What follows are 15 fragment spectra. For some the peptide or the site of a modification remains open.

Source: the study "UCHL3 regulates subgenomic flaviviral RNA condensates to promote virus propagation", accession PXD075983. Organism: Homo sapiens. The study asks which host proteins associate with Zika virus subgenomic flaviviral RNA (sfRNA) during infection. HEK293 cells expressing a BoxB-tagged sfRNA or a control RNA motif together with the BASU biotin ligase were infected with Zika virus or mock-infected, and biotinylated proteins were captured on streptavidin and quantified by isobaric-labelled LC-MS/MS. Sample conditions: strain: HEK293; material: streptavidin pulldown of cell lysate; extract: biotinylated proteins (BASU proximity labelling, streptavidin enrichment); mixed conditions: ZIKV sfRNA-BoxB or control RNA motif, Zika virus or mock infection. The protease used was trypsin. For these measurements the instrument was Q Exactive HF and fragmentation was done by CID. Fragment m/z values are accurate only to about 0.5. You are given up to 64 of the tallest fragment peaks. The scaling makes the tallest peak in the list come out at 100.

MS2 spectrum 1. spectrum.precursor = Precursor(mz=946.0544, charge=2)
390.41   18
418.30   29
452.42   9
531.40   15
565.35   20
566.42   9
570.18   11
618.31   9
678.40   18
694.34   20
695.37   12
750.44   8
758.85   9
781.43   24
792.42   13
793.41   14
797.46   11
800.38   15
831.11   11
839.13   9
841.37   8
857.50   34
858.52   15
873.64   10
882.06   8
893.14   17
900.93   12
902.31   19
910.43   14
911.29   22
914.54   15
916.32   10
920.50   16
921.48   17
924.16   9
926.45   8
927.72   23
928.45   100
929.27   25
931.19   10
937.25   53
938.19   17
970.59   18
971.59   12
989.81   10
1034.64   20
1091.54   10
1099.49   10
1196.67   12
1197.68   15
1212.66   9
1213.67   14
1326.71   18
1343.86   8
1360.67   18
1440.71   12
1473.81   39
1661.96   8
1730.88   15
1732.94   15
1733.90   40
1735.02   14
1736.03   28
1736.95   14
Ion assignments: precursor-H2O^2 at 937.25, y9 at 1473.81, y4 at 857.50, b1 at 418.30, y2 at 565.35, y3 at 694.34, b6 at 1034.64, a1 at 390.41, y8 at 1360.67, y5 at 970.59, b3 at 678.40, b8 at 1326.71, b5 at 921.48, b2 at 531.40, b7 at 1197.68, y4 M+1 at 858.52, y7 at 1213.67, b4 at 792.42, b9 at 1440.71, y5 M+1 at 971.59, y3 M+1 at 695.37, y6 at 1099.49, y2 M+1 at 566.42
Possible sequences: {"[TMTpro]-ILFNQ[Deamidated]LYENK[TMTpro]": "80%", "[TMTpro]-ILFN[Deamidated]QLYENK[TMTpro]": "10%"}

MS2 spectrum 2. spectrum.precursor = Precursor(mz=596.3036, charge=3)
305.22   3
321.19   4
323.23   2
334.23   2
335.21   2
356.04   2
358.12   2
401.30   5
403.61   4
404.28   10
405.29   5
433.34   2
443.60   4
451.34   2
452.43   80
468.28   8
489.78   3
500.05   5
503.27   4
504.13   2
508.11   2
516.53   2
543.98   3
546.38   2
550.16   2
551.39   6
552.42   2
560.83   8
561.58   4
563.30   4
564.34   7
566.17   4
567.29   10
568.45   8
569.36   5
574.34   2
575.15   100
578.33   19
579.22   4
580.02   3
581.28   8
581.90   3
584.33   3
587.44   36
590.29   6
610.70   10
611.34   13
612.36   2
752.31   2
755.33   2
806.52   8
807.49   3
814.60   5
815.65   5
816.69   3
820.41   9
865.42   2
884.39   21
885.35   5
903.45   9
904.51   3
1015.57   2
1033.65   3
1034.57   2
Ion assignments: none
Possible sequences: no peptide assigned

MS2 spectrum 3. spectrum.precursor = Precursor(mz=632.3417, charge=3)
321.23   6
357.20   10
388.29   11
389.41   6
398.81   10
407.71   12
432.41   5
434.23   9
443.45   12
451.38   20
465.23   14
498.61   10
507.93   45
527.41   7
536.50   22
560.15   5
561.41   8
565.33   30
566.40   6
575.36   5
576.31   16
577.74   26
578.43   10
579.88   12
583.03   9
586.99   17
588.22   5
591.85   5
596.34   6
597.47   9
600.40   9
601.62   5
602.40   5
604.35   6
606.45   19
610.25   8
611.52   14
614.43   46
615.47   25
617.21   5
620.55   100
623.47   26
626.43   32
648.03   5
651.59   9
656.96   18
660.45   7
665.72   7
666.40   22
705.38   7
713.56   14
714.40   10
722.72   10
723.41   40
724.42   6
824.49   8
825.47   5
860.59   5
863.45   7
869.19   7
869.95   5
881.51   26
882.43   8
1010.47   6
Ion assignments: b7^2 at 507.93, y4 at 723.41, precursor-H2O^3 at 626.43, y2 at 565.33, b9-H2O^2 at 577.74, y6 at 881.51, b8^2 at 536.50, y3 at 666.40, y1 at 451.38, b10-H2O^2 at 606.45, b11-H2O^2 at 656.96, b9^2 at 586.99, b3 at 576.31, b6^2 at 443.45, b5^2 at 407.71, b4^2 at 357.20, b12^2 at 722.72, b6-H2O^2 or y1-NH3 at 434.23, y5 at 824.49, y6 M+1 at 882.43, y6-H2O at 863.45, y4-H2O at 705.38, y10^2 at 660.45, y4 M+1 at 724.42, y7 at 1010.47, y2 M+1 at 566.40, y5 M+1 at 825.47, y9^2 at 591.85
Possible sequences: {"[TMTpro]-VGN[Deamidated]HTAEGTGTNK[TMTpro]": "95%"}

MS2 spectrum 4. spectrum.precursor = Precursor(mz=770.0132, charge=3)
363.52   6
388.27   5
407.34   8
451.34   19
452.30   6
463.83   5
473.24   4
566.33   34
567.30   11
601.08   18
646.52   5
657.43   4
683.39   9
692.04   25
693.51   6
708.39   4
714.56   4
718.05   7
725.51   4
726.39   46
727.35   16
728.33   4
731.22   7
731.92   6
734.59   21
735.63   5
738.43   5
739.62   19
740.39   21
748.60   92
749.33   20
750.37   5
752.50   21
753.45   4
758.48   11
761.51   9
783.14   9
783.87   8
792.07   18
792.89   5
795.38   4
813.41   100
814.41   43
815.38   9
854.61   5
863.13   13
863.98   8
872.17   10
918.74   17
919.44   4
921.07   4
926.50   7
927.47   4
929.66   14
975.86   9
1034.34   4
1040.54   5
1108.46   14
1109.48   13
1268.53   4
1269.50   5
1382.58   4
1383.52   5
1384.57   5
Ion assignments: y4 at 813.41, b13^2 at 748.60, y3 at 726.39, y4 M+1 at 814.41, y2 at 566.33, b12^2 at 692.04, y10-NH3^2 or y10-H2O^2 at 749.33, y1 at 451.34, b14^2 at 792.07, y7^2 at 601.08, y13^2 at 918.74, y3 M+1 at 727.35, b10 at 1108.46, b16^2 at 929.66, y2 M+1 at 567.30, b15^2 at 872.17, y14^2 at 975.86, y4^2 at 407.34, y5 at 926.50, y1 M+1 at 452.30, y6 at 1040.54, y5^2 at 463.83, y4-H2O at 795.38, b12 at 1382.58, y5 M+1 at 927.47, y8^2 at 657.43, y3-H2O at 708.39, y9^2 at 714.56, b11 at 1268.53, b4 at 473.24
Possible sequences: {"DDQNPHSSNIC[Carbamidomethyl]NISC[Carbamidomethyl]DK[TMTpro]": "99%"}

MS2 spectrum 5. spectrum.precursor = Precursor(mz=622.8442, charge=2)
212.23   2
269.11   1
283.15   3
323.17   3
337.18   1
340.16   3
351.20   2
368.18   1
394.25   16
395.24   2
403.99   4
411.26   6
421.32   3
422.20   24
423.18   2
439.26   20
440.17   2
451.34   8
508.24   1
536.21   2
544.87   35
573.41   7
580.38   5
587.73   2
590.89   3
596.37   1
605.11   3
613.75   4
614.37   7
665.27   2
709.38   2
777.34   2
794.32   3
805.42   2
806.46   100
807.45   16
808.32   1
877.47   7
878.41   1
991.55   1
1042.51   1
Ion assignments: y4 at 806.46, y7^2 at 544.87, b5-NH3 at 422.20, b5 at 439.26, y4 M+1 at 807.45, y1 at 451.34, y8^2 at 573.41, y5 at 877.47, a5 at 411.26, y2 at 580.38, precursor-H2O^2 at 613.75, y4^2 at 403.99, a4 at 340.16, b8 at 794.32, b5-H2O at 421.32, b4-NH3 at 351.20, b5 M+1 at 440.17, y3 at 709.38, b5-NH3 M+1 at 423.18, b4 at 368.18, y5 M+1 at 878.41
Possible sequences: {"VGPNAPEEK[TMTpro]": "99%"}

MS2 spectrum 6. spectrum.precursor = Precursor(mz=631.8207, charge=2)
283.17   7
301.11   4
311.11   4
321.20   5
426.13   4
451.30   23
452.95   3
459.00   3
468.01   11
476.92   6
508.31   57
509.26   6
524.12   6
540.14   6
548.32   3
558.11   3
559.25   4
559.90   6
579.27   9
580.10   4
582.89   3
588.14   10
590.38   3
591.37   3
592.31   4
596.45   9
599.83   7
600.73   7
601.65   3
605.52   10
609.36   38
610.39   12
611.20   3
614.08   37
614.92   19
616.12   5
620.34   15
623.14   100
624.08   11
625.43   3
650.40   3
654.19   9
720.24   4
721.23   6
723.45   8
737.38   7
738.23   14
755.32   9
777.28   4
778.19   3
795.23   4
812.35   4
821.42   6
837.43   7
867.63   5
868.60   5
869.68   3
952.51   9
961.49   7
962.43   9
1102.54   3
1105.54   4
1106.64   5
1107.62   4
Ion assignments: precursor-H2O^2 at 623.14, y2 at 508.31, y3 at 609.36, y1 at 451.30, b6-NH3 at 738.23, y3 M+1 at 610.39, b6 at 755.32, y6 at 952.51, b5 at 654.19, y4 at 723.45, y5 at 837.43, a2 at 283.17, b4 at 540.14, y2 M+1 at 509.26, b3 at 426.13, y3-NH3 at 592.31, b7 at 812.35, b7-NH3 at 795.23, b2 at 311.11
Possible sequences: {"FYDNNTGK[TMTpro]": "99%"}

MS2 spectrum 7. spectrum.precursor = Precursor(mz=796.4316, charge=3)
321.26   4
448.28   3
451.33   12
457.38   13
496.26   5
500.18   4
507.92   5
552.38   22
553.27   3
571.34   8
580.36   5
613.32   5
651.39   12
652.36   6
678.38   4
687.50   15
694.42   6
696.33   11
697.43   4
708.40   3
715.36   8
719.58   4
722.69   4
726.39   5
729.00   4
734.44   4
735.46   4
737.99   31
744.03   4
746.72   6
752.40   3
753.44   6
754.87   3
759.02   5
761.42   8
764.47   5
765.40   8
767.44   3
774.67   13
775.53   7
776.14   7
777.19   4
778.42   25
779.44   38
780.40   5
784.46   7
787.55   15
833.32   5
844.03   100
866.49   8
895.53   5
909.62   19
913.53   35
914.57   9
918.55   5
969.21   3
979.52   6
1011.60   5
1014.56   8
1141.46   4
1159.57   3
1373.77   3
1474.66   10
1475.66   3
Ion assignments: b5 at 779.44, y5 at 913.53, b12^2 at 737.99, y2 at 552.38, b15-H2O^2 at 909.62, b11^2 at 687.50, y5^2 at 457.38, y1 at 451.33, b12 at 1474.66, y5 M+1 at 914.57, b5-H2O at 761.42, y3 at 715.36, b9-H2O^2 at 571.34, y6 at 1014.56, y5-H2O at 895.53, b15^2 at 918.55, y6^2 at 507.92, b5 M+1 at 780.40, b9^2 at 580.36, b12-H2O^2 at 729.00, b11-H2O^2 at 678.38, y2 M+1 at 553.27, b16^2 at 969.21, b12 M+1 at 1475.66, b4 at 708.40, b9 at 1159.57, b11 at 1373.77
Possible sequences: {"[TMTpro]-C[Carbamidomethyl]VGSAPPSVDVTPTYTK[TMTpro]": "99%"}

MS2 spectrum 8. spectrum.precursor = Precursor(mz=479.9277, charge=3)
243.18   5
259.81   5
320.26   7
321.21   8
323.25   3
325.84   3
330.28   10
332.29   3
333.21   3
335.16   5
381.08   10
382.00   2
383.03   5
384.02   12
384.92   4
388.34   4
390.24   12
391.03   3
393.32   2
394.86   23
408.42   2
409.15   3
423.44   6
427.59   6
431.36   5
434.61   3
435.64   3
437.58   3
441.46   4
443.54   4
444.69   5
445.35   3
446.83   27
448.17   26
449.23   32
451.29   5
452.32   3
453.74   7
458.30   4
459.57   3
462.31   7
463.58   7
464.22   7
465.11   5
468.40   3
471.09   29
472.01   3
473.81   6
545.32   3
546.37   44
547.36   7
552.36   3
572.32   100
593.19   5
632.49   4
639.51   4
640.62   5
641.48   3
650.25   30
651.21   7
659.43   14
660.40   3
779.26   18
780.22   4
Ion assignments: b2 at 546.37, y5 at 650.25, y7^2 at 446.83, b4^2 at 394.86, y6 at 779.26, b3 at 659.43, y6^2 at 390.24, b3^2 at 330.28, y6-H2O^2 at 381.08, y5 M+1 at 651.21, b2 M+1 at 547.36, y3 at 464.22, y2 at 335.16, y4 at 593.19, y6 M+1 at 780.22, b3 M+1 at 660.40
Possible sequences: {"K[TMTpro]LLEGEEC[Carbamidomethyl]R": "95%"}

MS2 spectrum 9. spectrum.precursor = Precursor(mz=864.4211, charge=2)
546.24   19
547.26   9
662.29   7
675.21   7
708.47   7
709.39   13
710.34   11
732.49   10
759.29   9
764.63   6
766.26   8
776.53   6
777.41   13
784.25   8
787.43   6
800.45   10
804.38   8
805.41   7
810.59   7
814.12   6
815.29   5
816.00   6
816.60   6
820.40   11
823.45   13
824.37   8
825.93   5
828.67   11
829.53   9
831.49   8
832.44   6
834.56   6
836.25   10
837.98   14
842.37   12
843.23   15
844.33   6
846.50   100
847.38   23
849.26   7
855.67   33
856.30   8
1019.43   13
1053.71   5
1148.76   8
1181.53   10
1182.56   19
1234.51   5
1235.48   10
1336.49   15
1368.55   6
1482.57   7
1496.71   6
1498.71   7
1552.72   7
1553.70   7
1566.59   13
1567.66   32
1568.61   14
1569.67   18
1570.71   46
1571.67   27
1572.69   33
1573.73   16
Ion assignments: precursor-H2O^2 at 855.67, b8 at 1182.56, y4 at 546.24, y11 at 1336.49, y8 at 1019.43, b4 at 709.39, b5 at 823.45, y10 at 1235.48, y6-NH3 at 759.29, y4 M+1 at 547.26, b5 M+1 at 824.37, b10 at 1482.57, y5 at 675.21, b11 at 1553.70, b9 at 1368.55
Possible sequences: {"[TMTpro]-STSENQ[Deamidated]TEWNAR": "55%", "[TMTpro]-STSEN[Deamidated]QTEWNAR": "25%", "[TMTpro]-STSENQTEWNAR at M+1": "5%"}
A deamidated peptide is hard to tell from a heavier isotope of the unmodified one.

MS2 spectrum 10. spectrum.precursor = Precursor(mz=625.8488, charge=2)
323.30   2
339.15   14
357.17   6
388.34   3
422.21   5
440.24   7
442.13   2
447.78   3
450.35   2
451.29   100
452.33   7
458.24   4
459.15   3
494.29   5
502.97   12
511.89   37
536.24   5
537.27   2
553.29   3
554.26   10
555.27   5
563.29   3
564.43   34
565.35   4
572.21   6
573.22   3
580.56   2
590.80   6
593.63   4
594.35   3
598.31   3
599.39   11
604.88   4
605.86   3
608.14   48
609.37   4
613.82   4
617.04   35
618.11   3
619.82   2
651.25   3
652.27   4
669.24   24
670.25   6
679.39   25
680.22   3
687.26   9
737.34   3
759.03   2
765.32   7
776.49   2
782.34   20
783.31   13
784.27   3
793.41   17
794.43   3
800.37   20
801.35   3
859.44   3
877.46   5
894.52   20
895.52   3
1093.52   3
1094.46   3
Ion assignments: y1 at 451.29, y6^2 at 511.89, precursor-H2O^2 at 617.04, y2 at 564.43, y3 at 679.39, b6-H2O at 669.24, b7-H2O at 782.34, y5 at 894.52, b7 at 800.37, y4 at 793.41, b3-H2O at 339.15, y6-H2O^2 at 502.97, b5-H2O at 554.26, b6 at 687.26, y1 M+1 at 452.33, b4-H2O at 440.24, b5 at 572.21, b3 at 357.17, y5-NH3 at 877.46, y2 M+1 at 565.35, b4 at 458.24, y5^2 at 447.78, b7 M+1 at 801.35, y5 M+1 at 895.52, y3 M+1 at 680.22, y4 M+1 at 794.43, y4-NH3 at 776.49
Possible sequences: {"EVQTNDLK[TMTpro]": "99%"}

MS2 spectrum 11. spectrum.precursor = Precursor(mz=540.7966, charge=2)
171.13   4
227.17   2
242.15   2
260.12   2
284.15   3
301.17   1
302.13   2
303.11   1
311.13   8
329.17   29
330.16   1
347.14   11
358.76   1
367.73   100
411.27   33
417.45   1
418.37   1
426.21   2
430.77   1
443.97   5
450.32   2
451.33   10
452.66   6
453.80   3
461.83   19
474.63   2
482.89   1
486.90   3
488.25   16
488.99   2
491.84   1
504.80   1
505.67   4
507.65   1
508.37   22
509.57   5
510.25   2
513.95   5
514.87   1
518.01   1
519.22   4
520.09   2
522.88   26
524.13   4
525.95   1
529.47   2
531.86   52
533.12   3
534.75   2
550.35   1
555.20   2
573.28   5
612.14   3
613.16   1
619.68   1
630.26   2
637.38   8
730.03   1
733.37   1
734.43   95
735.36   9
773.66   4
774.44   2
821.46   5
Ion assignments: y4^2 at 367.73, y4 at 734.43, precursor-H2O^2 at 531.86, y5^2 at 411.27, b4-H2O at 329.17, y2 at 508.37, y6^2 at 461.83, y7-H2O^2 at 488.25, b4 at 347.14, y1 at 451.33, y4 M+1 at 735.36, y3 at 637.38, y5 at 821.46, y2 M+1 at 509.57, b6 at 573.28, b7 at 630.26, b3-H2O at 242.15, b6-H2O at 555.20
Possible sequences: {"SATSPEGK[TMTpro]": "99%"}

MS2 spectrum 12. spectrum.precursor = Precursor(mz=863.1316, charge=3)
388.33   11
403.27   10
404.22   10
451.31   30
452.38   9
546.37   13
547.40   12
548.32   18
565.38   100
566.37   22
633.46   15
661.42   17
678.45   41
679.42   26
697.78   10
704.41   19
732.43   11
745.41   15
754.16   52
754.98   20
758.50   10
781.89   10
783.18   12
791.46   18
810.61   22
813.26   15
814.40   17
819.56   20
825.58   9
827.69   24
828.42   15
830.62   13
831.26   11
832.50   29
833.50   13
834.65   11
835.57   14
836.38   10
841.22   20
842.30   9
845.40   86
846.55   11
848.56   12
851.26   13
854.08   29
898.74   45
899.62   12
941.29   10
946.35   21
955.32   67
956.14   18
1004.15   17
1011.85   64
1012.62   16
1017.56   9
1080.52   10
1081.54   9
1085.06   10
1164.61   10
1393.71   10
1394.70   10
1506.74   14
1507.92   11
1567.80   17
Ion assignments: y2 at 565.38, b14^2 at 955.32, b15^2 at 1011.85, b11^2 at 754.16, b13^2 at 898.74, y3 at 678.45, y1 at 451.31, b5 at 832.50, y2 M+1 at 566.37, b4 at 704.41, y4 at 791.46, y2-NH3 at 548.32, y3-NH3 at 661.42, b5-H2O at 814.40, b11-H2O^2 at 745.41, b3 or b9^2 at 633.46, b5 M+1 at 833.50, b2 at 546.37, b8 at 1164.61, y6 at 1080.52, b10^2 at 697.78, y1 M+1 at 452.38, b12-H2O^2 at 825.58, b7 at 1017.56
Possible sequences: {"[TMTpro]-QLSAQGQM[Oxidation]TQ[Deamidated]LC[Carbamidomethyl]ELINK[TMTpro]": "65%", "[TMTpro]-QLSAQGQM[Oxidation]TQLC[Carbamidomethyl]ELINK[TMTpro] at M+1": "25%"}
A deamidated peptide is hard to tell from a heavier isotope of the unmodified one.

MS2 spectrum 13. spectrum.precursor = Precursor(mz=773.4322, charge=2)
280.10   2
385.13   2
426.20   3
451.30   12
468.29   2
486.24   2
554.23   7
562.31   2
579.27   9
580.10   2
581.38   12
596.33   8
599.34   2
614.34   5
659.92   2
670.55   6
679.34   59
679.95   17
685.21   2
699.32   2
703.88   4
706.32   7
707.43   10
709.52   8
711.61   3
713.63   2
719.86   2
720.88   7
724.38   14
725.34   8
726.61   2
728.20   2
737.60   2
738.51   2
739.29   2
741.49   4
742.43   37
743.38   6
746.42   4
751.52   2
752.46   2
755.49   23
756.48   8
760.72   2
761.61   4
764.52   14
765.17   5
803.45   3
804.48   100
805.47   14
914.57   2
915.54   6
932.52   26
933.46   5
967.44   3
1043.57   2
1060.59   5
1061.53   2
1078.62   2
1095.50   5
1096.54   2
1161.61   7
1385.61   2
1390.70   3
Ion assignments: y4 at 804.48, y9^2 at 679.34, b7 at 742.43, y5 at 932.52, b7-H2O at 724.38, precursor-H2O^2 at 764.52, y4 M+1 at 805.47, y7^2 at 581.38, y1 at 451.30, y3 at 707.43, y2 at 579.27, b6-H2O at 596.33, y7 at 1161.61, y5-NH3 at 915.54, b7 M+1 at 743.38, y6 at 1060.59, b6 at 614.34, y5 M+1 at 933.46, b10 at 1095.50, b9 at 967.44, y6 M+1 at 1061.53, b4 at 385.13, y5-H2O at 914.57, b5 at 486.24, y2 M+1 at 580.10, b10 M+1 at 1096.54, b5-H2O at 468.29, y6-NH3 at 1043.57, y2-NH3 at 562.31
Possible sequences: {"TSPVTQQPQQK[TMTpro]": "99%"}

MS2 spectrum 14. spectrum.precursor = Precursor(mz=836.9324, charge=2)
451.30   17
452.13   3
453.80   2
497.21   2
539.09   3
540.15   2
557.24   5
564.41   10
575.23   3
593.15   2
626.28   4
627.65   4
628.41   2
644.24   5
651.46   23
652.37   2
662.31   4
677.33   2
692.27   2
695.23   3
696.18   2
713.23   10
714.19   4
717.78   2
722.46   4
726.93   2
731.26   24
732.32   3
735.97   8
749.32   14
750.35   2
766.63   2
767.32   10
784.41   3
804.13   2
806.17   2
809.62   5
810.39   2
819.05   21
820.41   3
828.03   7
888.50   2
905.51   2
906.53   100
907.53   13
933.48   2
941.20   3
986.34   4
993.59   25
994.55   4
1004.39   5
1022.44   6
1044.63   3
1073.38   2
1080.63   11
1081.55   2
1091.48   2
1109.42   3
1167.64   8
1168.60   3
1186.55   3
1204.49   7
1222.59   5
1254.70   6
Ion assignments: y6 at 906.53, y7 at 993.59, y3 at 651.46, y1 at 451.30, b8-H2O at 749.32, y6 M+1 at 907.53, y8 at 1080.63, y2 at 564.41, b8 at 767.32, y12^2 at 735.97, y9 at 1167.64, precursor-H2O^2 at 828.03, b13-H2O at 1204.49, b11 at 1022.44, y10 at 1254.70, b13 at 1222.59, y5 at 809.62, b11-H2O at 1004.39, y4 at 722.46, y7 M+1 at 994.55, b7-H2O at 662.31, y9 M+1 at 1168.60, b12 at 1109.42, b6-H2O at 575.23, y1 M+1 at 452.13, b12-H2O at 1091.48, y6-H2O at 888.50, b8-H2O M+1 at 750.35, b10-H2O at 933.48, y8 M+1 at 1081.55
Possible sequences: {"TTSESSSSPSASLK[TMTpro]": "99%"}

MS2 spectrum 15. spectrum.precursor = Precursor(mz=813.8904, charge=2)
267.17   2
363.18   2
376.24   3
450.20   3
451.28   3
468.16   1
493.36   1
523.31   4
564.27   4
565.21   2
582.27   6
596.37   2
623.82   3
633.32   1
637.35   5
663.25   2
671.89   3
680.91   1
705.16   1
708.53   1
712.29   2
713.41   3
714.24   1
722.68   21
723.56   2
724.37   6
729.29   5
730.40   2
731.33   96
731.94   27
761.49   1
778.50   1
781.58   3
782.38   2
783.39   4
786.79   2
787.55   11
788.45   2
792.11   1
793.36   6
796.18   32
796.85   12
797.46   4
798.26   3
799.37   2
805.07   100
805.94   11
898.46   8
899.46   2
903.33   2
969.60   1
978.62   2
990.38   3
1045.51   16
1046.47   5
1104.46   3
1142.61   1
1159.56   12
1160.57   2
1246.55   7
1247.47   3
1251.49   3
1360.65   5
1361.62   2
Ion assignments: precursor-H2O^2 at 805.07, b7 at 1045.51, b8 at 1159.56, b6 at 898.46, b9 at 1246.55, b4 at 724.37, y5 at 582.27, b5-H2O at 793.36, b10 at 1360.65, y6 at 729.29, b3 at 637.35, b7 M+1 at 1046.47, a5 at 783.39, b2 at 523.31, y5-H2O at 564.27, y11 at 1251.49, b1 at 376.24, y9 at 990.38, y10 at 1104.46, y4-H2O at 450.20, b9 M+1 at 1247.47, b8 M+1 at 1160.57, y6 M+1 at 730.40, y8 at 903.33, b10 M+1 at 1361.62, y3-H2O at 363.18, b6 M+1 at 899.46, y4 at 468.16
Possible sequences: {"[TMTpro]-AFNSSSFNSNTF": "99%"}